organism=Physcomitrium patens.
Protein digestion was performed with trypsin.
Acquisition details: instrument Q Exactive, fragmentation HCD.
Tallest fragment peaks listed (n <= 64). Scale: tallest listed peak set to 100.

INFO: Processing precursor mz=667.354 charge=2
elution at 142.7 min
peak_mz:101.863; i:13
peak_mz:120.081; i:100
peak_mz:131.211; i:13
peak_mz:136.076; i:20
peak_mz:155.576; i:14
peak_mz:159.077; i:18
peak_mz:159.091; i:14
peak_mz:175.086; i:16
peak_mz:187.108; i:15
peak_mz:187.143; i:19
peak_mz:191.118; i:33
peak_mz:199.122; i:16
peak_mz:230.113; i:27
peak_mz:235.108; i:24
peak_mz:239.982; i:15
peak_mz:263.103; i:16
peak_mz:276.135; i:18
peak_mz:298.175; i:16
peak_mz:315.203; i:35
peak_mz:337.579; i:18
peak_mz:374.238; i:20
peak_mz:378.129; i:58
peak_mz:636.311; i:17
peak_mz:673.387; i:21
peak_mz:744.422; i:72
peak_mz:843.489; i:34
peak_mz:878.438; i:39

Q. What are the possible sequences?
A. FDDLVAGLEVQK
How sure: 99%
Alternatives: none

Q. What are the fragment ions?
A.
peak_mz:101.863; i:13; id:?
peak_mz:120.081; i:100; id:F immonium
peak_mz:131.211; i:13; id:?
peak_mz:136.076; i:20; id:?
peak_mz:155.576; i:14; id:?
peak_mz:159.077; i:18; id:?
peak_mz:159.091; i:14; id:?
peak_mz:175.086; i:16; id:?
peak_mz:187.108; i:15; id:?
peak_mz:187.143; i:19; id:?
peak_mz:191.118; i:33; id:?
peak_mz:199.122; i:16; id:?
peak_mz:230.113; i:27; id:?
peak_mz:235.108; i:24; id:a2
peak_mz:239.982; i:15; id:?
peak_mz:263.103; i:16; id:b2
peak_mz:276.135; i:18; id:?
peak_mz:298.175; i:16; id:?
peak_mz:315.203; i:35; id:?
peak_mz:337.579; i:18; id:?
peak_mz:374.238; i:20; id:y3
peak_mz:378.129; i:58; id:b3
peak_mz:636.311; i:17; id:?
peak_mz:673.387; i:21; id:y6
peak_mz:744.422; i:72; id:y7
peak_mz:843.489; i:34; id:y8
peak_mz:878.438; i:39; id:?

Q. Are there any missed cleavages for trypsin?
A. No, none.